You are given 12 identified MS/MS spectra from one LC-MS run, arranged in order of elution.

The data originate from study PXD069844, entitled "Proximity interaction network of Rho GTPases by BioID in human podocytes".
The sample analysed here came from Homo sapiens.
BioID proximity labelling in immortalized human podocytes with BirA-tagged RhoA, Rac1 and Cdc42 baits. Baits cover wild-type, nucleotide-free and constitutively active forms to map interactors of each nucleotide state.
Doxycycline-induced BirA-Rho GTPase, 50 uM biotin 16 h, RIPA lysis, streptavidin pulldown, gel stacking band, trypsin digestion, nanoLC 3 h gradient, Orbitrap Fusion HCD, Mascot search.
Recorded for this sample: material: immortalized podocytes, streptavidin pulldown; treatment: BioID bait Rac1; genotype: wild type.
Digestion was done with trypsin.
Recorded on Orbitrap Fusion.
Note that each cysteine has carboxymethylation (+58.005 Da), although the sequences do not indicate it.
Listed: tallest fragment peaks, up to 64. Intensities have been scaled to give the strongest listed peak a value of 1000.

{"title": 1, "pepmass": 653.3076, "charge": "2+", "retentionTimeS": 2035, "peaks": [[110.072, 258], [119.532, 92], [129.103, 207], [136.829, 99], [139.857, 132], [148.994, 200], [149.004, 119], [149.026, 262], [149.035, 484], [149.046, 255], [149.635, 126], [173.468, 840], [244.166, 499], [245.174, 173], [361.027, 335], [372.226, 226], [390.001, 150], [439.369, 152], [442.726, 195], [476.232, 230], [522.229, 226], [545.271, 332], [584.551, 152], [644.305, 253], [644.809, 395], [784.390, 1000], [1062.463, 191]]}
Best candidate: ESPAHPEADGAPK (90%)
Formula: C55H84N16O21 | Bond coverage: 4 of 12 | Measured neutral mass: 1304.601 Da
Fragment assignments:
784.390,y8
244.166,y2
644.809,parent-H2O++ isotope
545.271,y11++
110.072,immonium H
644.305,parent-H2O++
522.229,b5
372.226,y4
129.103,y1-H2O
1062.463,b11

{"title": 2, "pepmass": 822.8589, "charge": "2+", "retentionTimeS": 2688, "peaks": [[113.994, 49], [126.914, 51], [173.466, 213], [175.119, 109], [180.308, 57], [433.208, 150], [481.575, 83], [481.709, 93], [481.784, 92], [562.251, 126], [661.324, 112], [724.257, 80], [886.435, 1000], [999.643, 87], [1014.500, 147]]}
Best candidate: EGSENNQPQVEEER (90%)
Formula: C64H101N21O30 | Bond coverage: 6 of 13 | Measured neutral mass: 1643.703 Da
Fragment assignments:
886.435,y7
433.208,y3
1014.500,y8
562.251,y4
661.324,y5
175.119,y1

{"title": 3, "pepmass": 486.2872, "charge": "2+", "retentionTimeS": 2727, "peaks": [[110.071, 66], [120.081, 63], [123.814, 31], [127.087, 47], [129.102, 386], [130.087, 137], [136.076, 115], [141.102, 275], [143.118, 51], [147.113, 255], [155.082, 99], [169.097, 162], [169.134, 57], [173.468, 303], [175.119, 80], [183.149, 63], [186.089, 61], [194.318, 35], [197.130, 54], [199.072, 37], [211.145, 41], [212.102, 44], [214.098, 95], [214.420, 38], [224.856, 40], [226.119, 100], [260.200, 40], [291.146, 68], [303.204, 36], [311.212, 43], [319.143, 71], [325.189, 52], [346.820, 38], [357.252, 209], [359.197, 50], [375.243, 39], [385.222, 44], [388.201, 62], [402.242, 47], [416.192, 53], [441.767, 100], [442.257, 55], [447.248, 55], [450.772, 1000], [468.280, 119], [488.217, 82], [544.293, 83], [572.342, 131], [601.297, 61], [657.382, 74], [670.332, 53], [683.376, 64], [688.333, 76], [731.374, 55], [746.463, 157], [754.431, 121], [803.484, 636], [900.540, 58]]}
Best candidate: APGGGFKPIK (99%)
Formula: C46H74N12O11 | Bond coverage: 6 of 9 | Measured neutral mass: 970.560 Da
Fragment assignments:
450.772,y9++
803.484,y8
129.102,y1-H2O
141.102,a2
147.113,y1
357.252,y3
169.097,b2
746.463,y7
130.087,y1-NH3
226.119,b3
155.082,internal PG
544.293,internal PGGGFK
319.143,internal GGGF
120.081,immonium F
183.149,internal PI-CO
900.540,y9
442.257,y9-NH3++
416.192,internal PGGGF
127.087,internal PG-CO
402.242,y8++
212.102,internal PGG
211.145,internal PI
260.200,y2
Likely co-fragmented peptide: SREDLSAQPVQTK (3+), giving b4 488.217, y5 572.342, b5 601.297, b6 688.333

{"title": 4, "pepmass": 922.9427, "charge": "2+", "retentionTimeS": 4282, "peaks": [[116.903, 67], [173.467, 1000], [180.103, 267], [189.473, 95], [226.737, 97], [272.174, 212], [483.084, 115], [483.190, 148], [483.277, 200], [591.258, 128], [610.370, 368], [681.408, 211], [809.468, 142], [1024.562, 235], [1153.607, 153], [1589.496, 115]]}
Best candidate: LM(ox)SENTEGSAQAPQLPR (90%)
Formula: C75H125N23O29S | Bond coverage: 6 of 16 | Measured neutral mass: 1843.871 Da
Fragment assignments:
610.370,y5
1024.562,y10
272.174,y2
681.408,y6
1153.607,y11
809.468,y7

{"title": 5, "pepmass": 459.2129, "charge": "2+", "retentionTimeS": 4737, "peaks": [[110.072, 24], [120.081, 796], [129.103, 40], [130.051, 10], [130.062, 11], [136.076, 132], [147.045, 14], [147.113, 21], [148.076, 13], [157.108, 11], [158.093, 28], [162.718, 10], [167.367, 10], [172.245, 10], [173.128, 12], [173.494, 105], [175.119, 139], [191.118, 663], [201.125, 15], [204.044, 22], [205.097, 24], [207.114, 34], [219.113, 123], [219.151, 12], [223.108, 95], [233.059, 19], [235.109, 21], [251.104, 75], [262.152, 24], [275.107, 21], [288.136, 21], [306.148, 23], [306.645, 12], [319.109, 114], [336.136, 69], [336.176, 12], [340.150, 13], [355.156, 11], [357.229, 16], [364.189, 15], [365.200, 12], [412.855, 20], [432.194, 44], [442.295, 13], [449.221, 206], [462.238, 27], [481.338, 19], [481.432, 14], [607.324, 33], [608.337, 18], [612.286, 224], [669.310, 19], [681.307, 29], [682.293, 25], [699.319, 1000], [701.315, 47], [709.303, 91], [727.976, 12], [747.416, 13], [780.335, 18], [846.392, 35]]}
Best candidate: AFSYICR (99%)
Formula: C41H60N10O12S | Bond coverage: 6 of 6 | Measured neutral mass: 916.411 Da
Fragment assignments:
699.319,y5
120.081,immonium F
191.118,a2
612.286,y4
449.221,y3
175.119,y1
136.076,immonium Y
219.113,b2
319.109,y2-NH3
223.108,internal SY-CO
251.104,internal SY
336.136,y2
432.194,y3-NH3
846.392,y6
207.114,internal FS-CO
681.307,y5-H2O
158.093,y1-NH3
682.293,y5-NH3
306.148,b3
275.107,internal IC
235.109,internal FS
288.136,b3-H2O
364.189,internal SYI
306.645,y4++
157.108,y1-H2O

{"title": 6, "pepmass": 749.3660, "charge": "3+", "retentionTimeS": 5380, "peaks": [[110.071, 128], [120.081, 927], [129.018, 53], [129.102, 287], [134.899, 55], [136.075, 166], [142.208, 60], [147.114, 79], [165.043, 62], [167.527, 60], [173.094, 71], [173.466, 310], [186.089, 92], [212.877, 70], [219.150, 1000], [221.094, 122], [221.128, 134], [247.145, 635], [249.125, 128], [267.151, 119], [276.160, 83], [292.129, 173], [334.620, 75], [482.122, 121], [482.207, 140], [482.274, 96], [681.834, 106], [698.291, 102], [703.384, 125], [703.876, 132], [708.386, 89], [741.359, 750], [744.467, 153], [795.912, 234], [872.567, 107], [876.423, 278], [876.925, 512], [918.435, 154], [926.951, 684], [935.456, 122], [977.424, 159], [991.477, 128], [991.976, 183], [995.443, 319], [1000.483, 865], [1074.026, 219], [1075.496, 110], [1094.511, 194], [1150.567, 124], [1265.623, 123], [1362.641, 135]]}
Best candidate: VFFTCNACGESVKKIQVEK (99%)
Formula: C98H156N24O32S2 | Bond coverage: 10 of 18 | Measured neutral mass: 2245.076 Da
Fragment assignments:
219.150,a2
120.081,immonium F
1000.483,y17++
926.951,y16++
247.145,b2
876.925,y15++ isotope
129.102,y1-H2O
876.423,y15++
795.912,y14++
1074.026,y18++
991.976,y17-NH3++
918.435,y16-NH3++
744.467,y6
221.128,internal FT-CO
991.477,y17-H2O++
249.125,internal FT
703.384,y12++
872.567,y7
186.089,internal NA
276.160,y2
147.114,y1

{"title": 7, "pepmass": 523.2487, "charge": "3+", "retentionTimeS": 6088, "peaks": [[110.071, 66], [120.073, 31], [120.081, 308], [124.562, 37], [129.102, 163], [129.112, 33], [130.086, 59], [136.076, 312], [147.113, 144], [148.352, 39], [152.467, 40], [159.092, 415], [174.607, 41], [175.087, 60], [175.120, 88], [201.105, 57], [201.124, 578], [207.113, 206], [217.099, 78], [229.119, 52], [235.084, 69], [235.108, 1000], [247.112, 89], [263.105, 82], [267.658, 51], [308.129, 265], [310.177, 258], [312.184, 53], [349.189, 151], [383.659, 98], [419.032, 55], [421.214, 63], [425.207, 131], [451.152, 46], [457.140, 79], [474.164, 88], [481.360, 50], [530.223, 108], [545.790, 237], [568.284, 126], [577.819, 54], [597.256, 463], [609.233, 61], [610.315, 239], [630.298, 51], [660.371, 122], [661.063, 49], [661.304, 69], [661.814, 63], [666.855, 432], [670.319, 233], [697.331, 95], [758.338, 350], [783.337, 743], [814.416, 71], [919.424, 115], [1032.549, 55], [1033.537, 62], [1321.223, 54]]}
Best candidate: DIEREDIEFICK (99%)
Formula: C67H106N16O25S | Bond coverage: 7 of 11 | Measured neutral mass: 1566.724 Da
Fragment assignments:
201.124,a2
758.338,b6
120.081,immonium F
308.129,y2
670.319,y10++
129.102,y1-H2O
147.113,y1
568.284,y4
530.223,internal ERED
697.331,y5
661.304,y10-H2O++
421.214,y3
661.814,y10-NH3++
130.086,y1-NH3
229.119,b2

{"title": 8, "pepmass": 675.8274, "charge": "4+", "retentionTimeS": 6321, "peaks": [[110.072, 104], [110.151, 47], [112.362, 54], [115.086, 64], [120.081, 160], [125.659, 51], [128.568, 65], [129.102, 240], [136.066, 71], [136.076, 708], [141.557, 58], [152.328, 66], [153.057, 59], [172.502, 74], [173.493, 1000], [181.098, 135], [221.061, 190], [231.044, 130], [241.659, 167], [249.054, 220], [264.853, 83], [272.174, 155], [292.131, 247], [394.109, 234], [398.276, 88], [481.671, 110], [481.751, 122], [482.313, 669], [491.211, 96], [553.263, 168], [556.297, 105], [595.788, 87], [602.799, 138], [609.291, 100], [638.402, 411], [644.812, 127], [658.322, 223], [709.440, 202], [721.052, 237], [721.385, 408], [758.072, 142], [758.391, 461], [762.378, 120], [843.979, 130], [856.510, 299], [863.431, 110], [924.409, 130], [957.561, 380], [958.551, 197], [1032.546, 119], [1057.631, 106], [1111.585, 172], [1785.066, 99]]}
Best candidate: CSYQPTM(ox)EGVHTVHVTFAGVPIPR (90%)
Formula: C119H182N32O36S2 | Bond coverage: 10 of 23 | Measured neutral mass: 2699.280 Da
Fragment assignments:
136.076,immonium Y
482.313,y4
638.402,y6
721.385,y20+++ isotope
957.561,y9
856.510,y8
292.131,internal YQ
721.052,y20+++
394.109,b3-H2O
249.054,b2
709.440,y7
221.061,a2
241.659,y4++
120.081,immonium F
272.174,y2
843.979,y16++
231.044,b2-H2O
1032.546,y19++
110.072,immonium H

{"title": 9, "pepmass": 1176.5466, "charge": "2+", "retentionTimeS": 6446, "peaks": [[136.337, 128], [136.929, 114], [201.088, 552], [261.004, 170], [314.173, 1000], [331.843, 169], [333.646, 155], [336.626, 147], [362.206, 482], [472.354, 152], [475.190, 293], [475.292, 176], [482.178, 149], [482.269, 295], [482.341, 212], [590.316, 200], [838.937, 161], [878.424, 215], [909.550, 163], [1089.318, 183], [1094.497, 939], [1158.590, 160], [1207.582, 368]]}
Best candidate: AELVCLNNTEISENSSDLSQK (90%)
Formula: C95H158N26O41S | Bond coverage: 8 of 20 | Measured neutral mass: 2351.079 Da
Fragment assignments:
314.173,b3
1094.497,y10
201.088,b2
362.206,y3
1207.582,y11
878.424,y8
590.316,y5
475.292,y4

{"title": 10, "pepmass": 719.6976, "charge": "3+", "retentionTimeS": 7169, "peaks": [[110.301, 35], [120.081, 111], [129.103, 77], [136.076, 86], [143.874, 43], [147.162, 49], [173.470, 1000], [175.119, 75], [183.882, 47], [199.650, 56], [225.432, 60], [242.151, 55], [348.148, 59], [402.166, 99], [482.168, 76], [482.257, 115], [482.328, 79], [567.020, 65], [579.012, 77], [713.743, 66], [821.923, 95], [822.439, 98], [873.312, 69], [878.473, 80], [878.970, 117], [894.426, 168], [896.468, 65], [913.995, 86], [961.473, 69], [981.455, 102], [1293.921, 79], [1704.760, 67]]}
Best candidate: DSGAALGLGIALHSPCYAQVR (90%)
Formula: C93H149N27O30S | Bond coverage: 6 of 20 | Measured neutral mass: 2156.071 Da
Fragment assignments:
894.426,y7
878.970,y16++ isotope
981.455,y8
402.166,b5
821.923,y15++
136.076,immonium Y
913.995,y17++
878.473,y16++
175.119,y1
242.151,internal ALG

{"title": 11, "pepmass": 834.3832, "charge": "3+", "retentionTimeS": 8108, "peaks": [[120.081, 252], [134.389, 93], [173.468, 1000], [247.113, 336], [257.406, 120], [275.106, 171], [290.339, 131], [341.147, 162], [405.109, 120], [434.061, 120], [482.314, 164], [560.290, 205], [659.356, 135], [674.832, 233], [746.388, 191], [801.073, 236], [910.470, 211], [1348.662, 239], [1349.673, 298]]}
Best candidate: ICTICNELFPENVYSVHFEK (90%)
Formula: C112H165N25O36S2 | Bond coverage: 5 of 19 | Measured neutral mass: 2500.128 Da
Fragment assignments:
247.113,a2
1349.673,y11 isotope
120.081,immonium F
1348.662,y11
674.832,y11++
560.290,y4
746.388,y6
275.106,b2
341.147,internal PEN
659.356,y5
405.109,internal CNE

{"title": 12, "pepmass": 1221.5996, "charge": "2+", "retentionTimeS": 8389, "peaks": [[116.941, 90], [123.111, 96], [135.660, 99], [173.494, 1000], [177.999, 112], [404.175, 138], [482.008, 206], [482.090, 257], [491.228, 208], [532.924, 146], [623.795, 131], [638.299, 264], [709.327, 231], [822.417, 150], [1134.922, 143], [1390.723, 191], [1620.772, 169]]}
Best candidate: (pyro)-QLHEFAITEPLVTFQGETENR (90%)
Formula: C109H164N28O36 | Bond coverage: 5 of 20 | Measured neutral mass: 2441.185 Da
Fragment assignments:
638.299,b5
709.327,b6
491.228,b4
1390.723,y12
1620.772,y14
822.417,b7